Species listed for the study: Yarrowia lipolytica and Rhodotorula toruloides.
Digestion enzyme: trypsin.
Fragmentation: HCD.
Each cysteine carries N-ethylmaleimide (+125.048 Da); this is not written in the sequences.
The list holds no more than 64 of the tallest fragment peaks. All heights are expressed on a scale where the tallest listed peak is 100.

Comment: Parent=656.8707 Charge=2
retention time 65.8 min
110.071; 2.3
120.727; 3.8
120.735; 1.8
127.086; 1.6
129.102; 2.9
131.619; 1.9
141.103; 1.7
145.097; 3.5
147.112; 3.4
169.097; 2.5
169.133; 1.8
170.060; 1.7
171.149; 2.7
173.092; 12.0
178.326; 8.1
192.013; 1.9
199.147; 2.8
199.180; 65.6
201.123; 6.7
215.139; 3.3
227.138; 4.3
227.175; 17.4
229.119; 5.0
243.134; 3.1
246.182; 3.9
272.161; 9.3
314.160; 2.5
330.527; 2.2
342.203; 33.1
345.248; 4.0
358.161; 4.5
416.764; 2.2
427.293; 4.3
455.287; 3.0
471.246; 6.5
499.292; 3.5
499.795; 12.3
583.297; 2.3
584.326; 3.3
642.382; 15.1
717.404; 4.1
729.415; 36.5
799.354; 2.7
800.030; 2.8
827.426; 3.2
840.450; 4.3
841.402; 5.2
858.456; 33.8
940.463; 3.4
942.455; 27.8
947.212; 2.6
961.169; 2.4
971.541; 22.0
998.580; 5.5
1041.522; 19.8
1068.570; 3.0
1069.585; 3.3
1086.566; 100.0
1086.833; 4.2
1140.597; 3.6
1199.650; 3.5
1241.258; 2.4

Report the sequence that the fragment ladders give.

The precursor appears at m/z 656.8707 with charge 2+; its neutral mass is 1311.727 Da.

y series read C-terminus first; origin at water plus a proton (19.018):
y1 147.112: +128.094 = K
y2 246.182: +99.070 = V
y3 345.248: +99.066 = V
y? 642.382: +297.134 = a gap that this step does not resolve
y? 729.415: +87.033 = S
y? 858.456: +129.041 = E
y? 971.541: +113.085 = L/I
y? 1086.566: +115.025 = D
y? 1199.650: +113.084 = L/I
What is left from the last y ion to MH+: 113.08 = L/I

Stepping through the b ions from the N-terminus, beginning from a proton (1.007):
b2 227.175: +226.168 = tentatively L/I + L/I
b3 342.203: +115.028 = D
b4 455.287: +113.084 = L/I
b5 584.326: +129.039 = E

From these steps alone: LLDLES{297.134}VVK. L is written for L/I.

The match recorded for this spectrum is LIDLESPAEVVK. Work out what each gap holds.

PAE accounts for the 297.134 gap (calc. 297.132).
The whole peptide comes to 1311.729 Da, against 1311.727 measured.

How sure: 0.99
Interpreted peaks: 147.112 is y1 +K | 246.182 is y2 +V | 345.248 is y3 +V | 642.382 is y6 +PAE | 729.415 is y7 +S | 858.456 is y8 +E | 971.541 is y9 +L | 1086.566 is y10 +D | 1199.650 is y11 +I | 227.175 is b2 +LI | 342.203 is b3 +D | 455.287 is b4 +L | 584.326 is b5 +E | 129.102 is y1-H2O | 840.450 is y8-H2O | 199.180 is a2 | 427.293 is a4 | 141.103 is PA-CO internal | 169.097 is PA internal | 201.123 is ID-CO internal | 215.139 is LE-CO internal | 229.119 is ID internal | 243.134 is LE internal | 358.161 is DLE internal | 471.246 is IDLE internal